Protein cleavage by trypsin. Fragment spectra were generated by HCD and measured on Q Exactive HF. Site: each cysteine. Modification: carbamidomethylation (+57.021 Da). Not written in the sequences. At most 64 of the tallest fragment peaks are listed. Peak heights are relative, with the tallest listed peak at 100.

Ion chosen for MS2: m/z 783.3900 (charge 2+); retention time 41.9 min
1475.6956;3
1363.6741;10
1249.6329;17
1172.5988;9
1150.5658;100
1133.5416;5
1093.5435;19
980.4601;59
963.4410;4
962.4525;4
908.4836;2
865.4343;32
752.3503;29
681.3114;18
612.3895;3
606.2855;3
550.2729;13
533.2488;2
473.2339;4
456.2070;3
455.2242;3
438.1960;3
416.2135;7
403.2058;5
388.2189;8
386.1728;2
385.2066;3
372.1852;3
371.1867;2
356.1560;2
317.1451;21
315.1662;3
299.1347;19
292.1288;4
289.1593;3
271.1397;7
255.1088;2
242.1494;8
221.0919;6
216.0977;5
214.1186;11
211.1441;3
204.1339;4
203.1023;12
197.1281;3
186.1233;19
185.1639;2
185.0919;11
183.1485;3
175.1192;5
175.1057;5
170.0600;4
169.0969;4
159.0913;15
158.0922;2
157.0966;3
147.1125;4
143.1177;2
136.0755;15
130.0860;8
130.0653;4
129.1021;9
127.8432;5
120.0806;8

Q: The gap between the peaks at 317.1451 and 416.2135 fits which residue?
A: Difference 99.0684, in line with valine (V) (residue mass 99.0684).

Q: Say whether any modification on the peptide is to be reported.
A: None.

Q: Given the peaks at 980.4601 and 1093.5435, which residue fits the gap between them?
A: Peak-to-peak difference 113.0834; matches leucine or isoleucine (L/I), residue mass 113.0841.

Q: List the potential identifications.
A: TTNVGIDLAMFNNR
Match confidence: confident
Alternatives: -

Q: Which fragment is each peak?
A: {"120.0806": "imm. F", "129.1021": "int. VG-CO", "157.0966": "int. VG", "158.0922": "y1-NH3", "175.1057": "a2", "175.1192": "y1", "185.0919": "b2-H2O", "186.1233": "int. NV-CO", "203.1023": "b2", "214.1186": "int. NV", "216.0977": "int. TN", "271.1397": "int. NVG", "289.1593": "y2", "299.1347": "b3-H2O", "315.1662": "int. TNV", "317.1451": "b3", "372.1852": "int. TNVG", "385.2066": "int. VGID", "388.2189": "a4", "403.2058": "y3", "416.2135": "b4", "455.2242": "b5-H2O", "456.2070": "b5-NH3", "473.2339": "b5", "533.2488": "y4-NH3", "550.2729": "y4", "681.3114": "y5", "752.3503": "y6", "865.4343": "y7", "962.4525": "y8-H2O", "963.4410": "y8-NH3", "980.4601": "y8", "1093.5435": "y9", "1133.5416": "y10-NH3", "1150.5658": "y10", "1249.6329": "y11", "1363.6741": "y12"}

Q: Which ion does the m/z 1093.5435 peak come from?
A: You are looking at y9 at m/z 1093.5435, which corresponds to the last 9 residues (IDLAMFNNR), charge 1+.

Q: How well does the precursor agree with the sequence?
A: By calculation the m/z is 783.3907, which means an error of -0.8 ppm.